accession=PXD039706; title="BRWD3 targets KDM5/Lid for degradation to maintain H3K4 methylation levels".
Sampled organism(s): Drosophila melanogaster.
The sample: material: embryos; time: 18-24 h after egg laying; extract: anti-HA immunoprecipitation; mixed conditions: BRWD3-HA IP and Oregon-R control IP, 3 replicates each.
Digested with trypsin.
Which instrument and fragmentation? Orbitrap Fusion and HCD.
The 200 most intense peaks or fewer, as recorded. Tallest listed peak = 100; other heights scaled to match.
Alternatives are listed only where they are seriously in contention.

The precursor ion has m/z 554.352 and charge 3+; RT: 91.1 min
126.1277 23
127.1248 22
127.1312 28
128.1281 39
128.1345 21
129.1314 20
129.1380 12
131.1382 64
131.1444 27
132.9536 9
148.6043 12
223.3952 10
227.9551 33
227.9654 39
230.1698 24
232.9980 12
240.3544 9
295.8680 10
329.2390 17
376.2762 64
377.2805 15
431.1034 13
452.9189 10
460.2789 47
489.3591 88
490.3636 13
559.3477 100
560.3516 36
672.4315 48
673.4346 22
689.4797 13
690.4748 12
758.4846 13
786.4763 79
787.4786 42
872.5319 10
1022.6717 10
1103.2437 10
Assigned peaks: 376.28: y1 +K(tmt) | 489.36: y2 +L | 689.48: y4 +SL | 329.24: b1 +(tmt)-V | 460.28: b2 +M | 559.35: b3 +V | 672.43: b4 +L | 786.48: b5 +N | 758.48: a5 | 230.17: whole tag | 126.13: reporter | 127.12: reporter | 127.13: reporter | 128.13: reporter | 128.13: reporter | 129.13: reporter | 129.14: reporter | 131.14: reporter | 131.14: reporter | 377.28: y1 13C | 490.36: y2 13C | 560.35: b3 13C | 673.43: b4 13C | 787.48: b5 13C
Sequences that fit: {"(tmt)-VMVLNVSSLLK(tmt)": "near certain"}
PTMs: a TMT 6/10/11-plex tag on the N-terminus and a TMT 6/10/11-plex tag on K11
Protein match: Rhea, isoform B (rhea, Q9VSL8)
Residues: 2129-2139
Measured neutral mass: 1660.034 Da
Residues whose order the peaks leave open: V6-S7, S8-L9